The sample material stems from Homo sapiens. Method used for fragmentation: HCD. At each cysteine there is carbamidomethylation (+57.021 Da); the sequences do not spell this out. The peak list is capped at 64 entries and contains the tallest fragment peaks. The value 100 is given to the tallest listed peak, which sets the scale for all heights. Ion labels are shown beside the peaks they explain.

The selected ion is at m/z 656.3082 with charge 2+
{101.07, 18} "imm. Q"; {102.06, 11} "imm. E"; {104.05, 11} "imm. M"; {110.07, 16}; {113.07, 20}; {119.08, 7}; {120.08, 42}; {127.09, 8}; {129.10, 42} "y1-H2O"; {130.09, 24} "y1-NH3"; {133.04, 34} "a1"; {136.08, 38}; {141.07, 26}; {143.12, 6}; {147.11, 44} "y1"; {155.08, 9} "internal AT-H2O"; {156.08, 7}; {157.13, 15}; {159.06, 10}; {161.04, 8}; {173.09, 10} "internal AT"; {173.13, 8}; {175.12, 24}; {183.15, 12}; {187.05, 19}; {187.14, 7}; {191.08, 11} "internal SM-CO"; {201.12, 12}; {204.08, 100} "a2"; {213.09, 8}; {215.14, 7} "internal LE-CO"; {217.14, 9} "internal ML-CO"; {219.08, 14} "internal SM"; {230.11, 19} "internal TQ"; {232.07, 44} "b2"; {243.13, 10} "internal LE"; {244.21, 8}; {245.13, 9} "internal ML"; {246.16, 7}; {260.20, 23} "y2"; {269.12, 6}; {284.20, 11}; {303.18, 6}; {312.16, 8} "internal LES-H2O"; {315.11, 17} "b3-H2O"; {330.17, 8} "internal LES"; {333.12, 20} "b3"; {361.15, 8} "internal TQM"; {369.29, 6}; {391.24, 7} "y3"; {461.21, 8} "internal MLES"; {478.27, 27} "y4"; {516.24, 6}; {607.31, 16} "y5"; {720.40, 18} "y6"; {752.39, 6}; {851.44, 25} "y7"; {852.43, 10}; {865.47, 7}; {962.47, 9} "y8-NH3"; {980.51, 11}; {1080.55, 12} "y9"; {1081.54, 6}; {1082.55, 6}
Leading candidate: CATQMLESMIK
Conf.: firm
Molecular formula: C53H94N14O18S3
Calculated mass: 1310.6033 Da
Intensity explained: 62%
Species: Homo sapiens
Measured neutral mass: 1310.602 Da
Order not fixed by the main ion series: C1-A2